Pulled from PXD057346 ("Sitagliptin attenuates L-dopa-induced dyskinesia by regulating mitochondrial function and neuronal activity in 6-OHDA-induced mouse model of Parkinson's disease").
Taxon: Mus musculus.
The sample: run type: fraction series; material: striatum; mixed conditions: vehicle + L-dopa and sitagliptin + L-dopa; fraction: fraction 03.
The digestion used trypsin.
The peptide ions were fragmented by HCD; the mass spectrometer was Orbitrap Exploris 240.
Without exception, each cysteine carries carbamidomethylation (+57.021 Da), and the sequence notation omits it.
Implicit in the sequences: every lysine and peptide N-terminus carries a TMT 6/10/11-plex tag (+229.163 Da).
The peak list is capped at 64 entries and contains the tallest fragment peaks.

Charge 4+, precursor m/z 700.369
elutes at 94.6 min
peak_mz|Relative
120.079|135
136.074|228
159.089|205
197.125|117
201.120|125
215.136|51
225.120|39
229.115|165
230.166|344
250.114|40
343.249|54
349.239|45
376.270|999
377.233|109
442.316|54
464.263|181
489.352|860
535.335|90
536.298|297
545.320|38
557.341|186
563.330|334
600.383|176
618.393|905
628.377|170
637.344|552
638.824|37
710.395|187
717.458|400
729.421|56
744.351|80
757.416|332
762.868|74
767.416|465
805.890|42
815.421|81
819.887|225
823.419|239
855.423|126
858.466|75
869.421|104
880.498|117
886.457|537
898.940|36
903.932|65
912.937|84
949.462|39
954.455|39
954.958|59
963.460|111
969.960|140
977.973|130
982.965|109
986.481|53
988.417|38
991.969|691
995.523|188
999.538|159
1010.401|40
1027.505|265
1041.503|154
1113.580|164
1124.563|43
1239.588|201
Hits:
#1 FSVFGIDEDERNVSTGVVELK - 99%
Chemical formula: C119[13C]8H202N28[15N]2O40; Matched intensity: 63%; Bonds covered: 19 of 20; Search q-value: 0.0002; Protein's organism: Mus musculus; Measured neutral mass: 2797.447 Da; Order not shown by the fragments: E10-R11
Labelled peaks: imm(F) = 120.079, internal ID-CO = 201.120, internal ID = 229.115, tag ion = 230.166, a(1) = 349.239, y(1) = 376.270, b(1) = 377.233, b(2) = 464.263, y(2) = 489.352, a(3) = 535.335, b(3)-H2O = 545.320, b(3) = 563.330, y(3)-H2O = 600.383, y(3) = 618.393, b(4) = 710.395, y(4) = 717.458, b(11)(2+) = 762.868, b(5) = 767.416, b(12)(2+) = 819.887, b(13)(2+) = 869.421, b(6) = 880.498, b(14)-H2O(2+) = 903.932, b(14)(2+) = 912.937, b(15)-H2O(2+) = 954.455, b(15)-H2O(2+)+i = 954.958, b(15)(2+) = 963.460, b(16)-H2O(2+) = 982.965, b(16)(2+) = 991.969, b(7) = 995.523, b(17)(2+) = 1041.503, b(8) = 1124.563, b(9) = 1239.588